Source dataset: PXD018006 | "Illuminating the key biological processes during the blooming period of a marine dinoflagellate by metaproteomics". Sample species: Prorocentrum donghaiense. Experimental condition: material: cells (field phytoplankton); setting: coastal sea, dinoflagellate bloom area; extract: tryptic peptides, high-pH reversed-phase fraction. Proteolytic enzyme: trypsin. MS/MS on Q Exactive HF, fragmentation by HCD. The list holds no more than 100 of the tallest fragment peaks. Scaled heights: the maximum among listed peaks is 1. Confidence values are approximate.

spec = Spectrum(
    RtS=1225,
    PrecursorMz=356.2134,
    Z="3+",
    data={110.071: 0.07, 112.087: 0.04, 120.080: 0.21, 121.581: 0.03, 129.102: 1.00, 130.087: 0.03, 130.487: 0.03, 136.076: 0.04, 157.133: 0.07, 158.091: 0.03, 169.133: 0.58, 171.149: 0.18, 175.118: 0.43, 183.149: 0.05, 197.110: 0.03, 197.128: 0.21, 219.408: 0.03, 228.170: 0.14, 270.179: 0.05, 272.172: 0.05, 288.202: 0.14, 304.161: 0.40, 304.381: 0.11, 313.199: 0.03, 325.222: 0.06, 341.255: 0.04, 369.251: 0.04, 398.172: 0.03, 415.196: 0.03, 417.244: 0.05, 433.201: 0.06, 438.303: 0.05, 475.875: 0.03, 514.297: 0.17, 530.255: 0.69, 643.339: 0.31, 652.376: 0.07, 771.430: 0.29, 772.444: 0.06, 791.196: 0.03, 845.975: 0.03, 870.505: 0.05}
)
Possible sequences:
1. VPVEKPLER 0.98
Mods: none
Chemical formula: C48H83N13O14
Calculated monoisotopic mass: 1065.6182 Da
Share of listed intensity explained: 37%
Protein match: RanBP2-type domain-containing protein (PCOR1329_LOCUS5078, A0ABN9PXE5)
Precursor neutral mass: 1065.618 Da
Residues the ladder does not order: V1-P2, E4-K5
Labelled peaks:
169.133 a2
175.118 y1
304.161 y2
771.430 y6
197.128 b2
514.297 y4
870.505 y7
417.244 y3
112.087 imm(R-NH3)
158.091 y1-NH3